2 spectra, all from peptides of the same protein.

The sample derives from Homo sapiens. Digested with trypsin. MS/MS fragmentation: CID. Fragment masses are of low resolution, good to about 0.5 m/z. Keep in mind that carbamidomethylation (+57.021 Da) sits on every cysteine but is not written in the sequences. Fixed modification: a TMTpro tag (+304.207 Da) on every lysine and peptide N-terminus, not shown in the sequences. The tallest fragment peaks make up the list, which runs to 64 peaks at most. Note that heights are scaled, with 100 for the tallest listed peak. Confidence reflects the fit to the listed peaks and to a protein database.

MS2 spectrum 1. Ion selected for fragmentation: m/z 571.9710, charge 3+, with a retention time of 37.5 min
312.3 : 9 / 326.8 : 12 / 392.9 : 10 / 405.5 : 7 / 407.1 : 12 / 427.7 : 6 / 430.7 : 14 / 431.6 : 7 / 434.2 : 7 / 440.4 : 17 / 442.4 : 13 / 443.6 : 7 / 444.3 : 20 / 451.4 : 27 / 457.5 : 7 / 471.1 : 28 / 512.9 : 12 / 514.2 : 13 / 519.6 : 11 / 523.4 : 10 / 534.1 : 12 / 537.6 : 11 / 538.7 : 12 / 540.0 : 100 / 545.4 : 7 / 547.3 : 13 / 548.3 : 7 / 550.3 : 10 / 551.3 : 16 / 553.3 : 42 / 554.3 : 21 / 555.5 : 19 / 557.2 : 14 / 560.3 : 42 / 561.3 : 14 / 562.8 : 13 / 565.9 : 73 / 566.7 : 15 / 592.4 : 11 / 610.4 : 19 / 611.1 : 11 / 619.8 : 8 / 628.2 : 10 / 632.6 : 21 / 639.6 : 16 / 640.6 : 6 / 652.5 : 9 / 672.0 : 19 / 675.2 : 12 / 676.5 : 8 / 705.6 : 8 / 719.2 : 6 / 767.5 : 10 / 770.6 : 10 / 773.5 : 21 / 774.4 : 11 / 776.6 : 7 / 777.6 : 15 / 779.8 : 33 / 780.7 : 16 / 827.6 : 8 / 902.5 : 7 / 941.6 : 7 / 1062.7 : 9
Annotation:
565.9,precursor-H2O+++
553.3,y4
554.3,y4 M+1
773.5,b4
610.4,b3
440.4,y3
326.8,y5++
592.4,b3-H2O
774.4,b4 M+1
767.5,y6
770.6,b11++
523.4,b2
1062.7,b7
312.3,y2
652.5,y5
941.6,y8
427.7,y7++
Best hit: AFSYSSDVIQHR
Probability correct: 0.99

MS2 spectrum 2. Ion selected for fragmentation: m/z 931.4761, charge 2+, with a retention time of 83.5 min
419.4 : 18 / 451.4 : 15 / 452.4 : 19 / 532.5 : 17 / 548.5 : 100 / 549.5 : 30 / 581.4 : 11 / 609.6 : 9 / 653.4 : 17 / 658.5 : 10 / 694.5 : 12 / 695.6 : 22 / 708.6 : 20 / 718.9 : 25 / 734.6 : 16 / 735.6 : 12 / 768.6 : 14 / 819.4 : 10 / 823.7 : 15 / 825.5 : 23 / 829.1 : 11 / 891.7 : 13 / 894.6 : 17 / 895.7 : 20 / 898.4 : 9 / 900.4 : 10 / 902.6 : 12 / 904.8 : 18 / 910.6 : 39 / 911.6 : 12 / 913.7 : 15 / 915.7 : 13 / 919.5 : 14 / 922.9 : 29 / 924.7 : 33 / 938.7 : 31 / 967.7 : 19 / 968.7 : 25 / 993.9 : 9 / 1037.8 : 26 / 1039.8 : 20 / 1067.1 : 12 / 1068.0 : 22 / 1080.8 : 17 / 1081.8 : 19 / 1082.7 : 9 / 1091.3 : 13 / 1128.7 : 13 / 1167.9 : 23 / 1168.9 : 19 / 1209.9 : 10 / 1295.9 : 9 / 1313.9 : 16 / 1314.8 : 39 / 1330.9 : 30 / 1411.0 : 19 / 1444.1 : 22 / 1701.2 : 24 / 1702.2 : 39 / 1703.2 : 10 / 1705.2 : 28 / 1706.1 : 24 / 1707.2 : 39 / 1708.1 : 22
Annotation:
924.7,y7
938.7,b5
1330.9,y10
922.9,precursor-H2O++
1037.8,b6
1167.9,y9
825.5,y6
695.6,b3
1444.1,y11
1039.8,y8
1411.0,b9
452.4,y3
419.4,b1
532.5,b2
1313.9,y10-NH3
823.7,b4
694.5,y5
581.4,y4
Best hit: NLYQDVMLENYR
Probability correct: 0.99

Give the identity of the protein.
Zinc finger protein 267 (ZNF267, Q14586).

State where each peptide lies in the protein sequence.
NLYQDVMLENYR (27-38), AFSYSSDVIQHR (612-623).

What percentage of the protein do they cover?
24 of 743 residues covered (3%).